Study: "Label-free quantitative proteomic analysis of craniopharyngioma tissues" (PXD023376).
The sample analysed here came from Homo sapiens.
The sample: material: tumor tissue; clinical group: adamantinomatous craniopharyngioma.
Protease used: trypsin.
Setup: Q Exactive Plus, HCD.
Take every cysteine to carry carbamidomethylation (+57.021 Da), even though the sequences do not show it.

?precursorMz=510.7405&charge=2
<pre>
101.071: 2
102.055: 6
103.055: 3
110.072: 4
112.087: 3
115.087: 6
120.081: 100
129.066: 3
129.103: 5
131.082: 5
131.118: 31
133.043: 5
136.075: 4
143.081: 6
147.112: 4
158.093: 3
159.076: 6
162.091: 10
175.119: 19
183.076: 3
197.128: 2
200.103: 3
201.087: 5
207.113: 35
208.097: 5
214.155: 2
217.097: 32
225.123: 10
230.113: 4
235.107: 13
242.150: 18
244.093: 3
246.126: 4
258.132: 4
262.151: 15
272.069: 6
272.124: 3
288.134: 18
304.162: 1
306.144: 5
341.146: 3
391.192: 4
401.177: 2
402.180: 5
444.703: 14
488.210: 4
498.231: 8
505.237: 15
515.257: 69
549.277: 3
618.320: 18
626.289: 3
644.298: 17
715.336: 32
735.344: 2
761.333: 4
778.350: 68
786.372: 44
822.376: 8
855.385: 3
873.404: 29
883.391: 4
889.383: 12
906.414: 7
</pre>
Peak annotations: 175.119 -> y1 +R; 304.162 -> y2 +E; 515.257 -> y4 +PN; 258.132 -> y4^2; 644.298 -> y5 +E; 715.336 -> y6 +A; 786.372 -> y7 +A; 873.404 -> y8 +S; 235.107 -> b2 +FS; 306.144 -> b3 +A; 158.093 -> y1-NH3; 401.177 -> y3-NH3; 498.231 -> y4-NH3; 626.289 -> y5-H2O; 217.097 -> b2-H2O; 288.134 -> b3-H2O; 488.210 -> b5-H2O; 207.113 -> a2; 115.087 -> internal AA-CO; 131.082 -> internal SA-CO; 143.081 -> internal AA; 159.076 -> internal SA; 183.076 -> internal AE-H2O; 201.087 -> internal AE; 230.113 -> internal SAA; 244.093 -> internal NE; 272.124 -> internal AAE; 341.146 -> internal EPN; 102.055 -> immonium E; 112.087 -> immonium R-NH3; 120.081 -> immonium F
First choice: FSAAEPNER, probability 99%
Chemical formula: C43H65N13O16 | Calculated monoisotopic mass: 1019.4672 Da | Intensity explained: 62% | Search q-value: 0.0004 | Species: Homo sapiens | Cleavage: one end was not made by the enzyme | Order not fixed by the main ion series: P6-N7